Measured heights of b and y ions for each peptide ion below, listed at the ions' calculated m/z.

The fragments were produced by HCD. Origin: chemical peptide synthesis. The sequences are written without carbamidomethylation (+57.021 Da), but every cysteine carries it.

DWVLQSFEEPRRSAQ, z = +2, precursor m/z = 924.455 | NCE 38
147.076 → 5 y1
302.114 → 100 b2
401.182 → 33 b3
422.225 → 3 y7 2+
461.247 → 6 y4
514.266 → 5 b4
560.281 → 2 y9 2+
603.797 → 3 y10 2+
667.826 → 2 y11 2+
714.401 → 15 y6
724.368 → 4 y12 2+
773.902 → 3 y13 2+
843.443 → 3 y7
851.421 → 2 b14 2+
866.942 → 18 y14 2+
972.486 → 2 y8
1119.554 → 1 y9
1206.586 → 4 y10
1334.645 → 2 y11

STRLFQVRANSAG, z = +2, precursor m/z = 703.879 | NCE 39
147.076 → 16 y2
189.087 → 53 b2
234.108 → 7 y3
345.188 → 52 b3
367.203 → 16 b6 2+
416.737 → 4 b7 2+
458.272 → 12 b4
494.788 → 29 b8 2+
575.290 → 20 y6
587.328 → 11 b10 2+
605.341 → 32 b5
609.839 → 14 y11 2+
630.844 → 8 b11 2+
660.363 → 5 y12 2+
666.363 → 5 b12 2+
674.358 → 34 y7
733.399 → 64 b6
802.417 → 48 y8
832.468 → 29 b7
949.485 → 100 y9
1062.569 → 83 y10

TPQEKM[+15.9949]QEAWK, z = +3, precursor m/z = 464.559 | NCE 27
147.113 → 21 y1
199.108 → 21 b2
333.192 → 9 y2
404.229 → 15 y3
430.203 → 6 b7 2+
456.209 → 6 b4
468.734 → 12 y7 2+
530.242 → 6 b9 2+
533.255 → 33 y8 2+
584.304 → 6 b5
597.285 → 58 y9 2+
645.811 → 100 y10 2+
661.330 → 12 y5
808.366 → 6 y6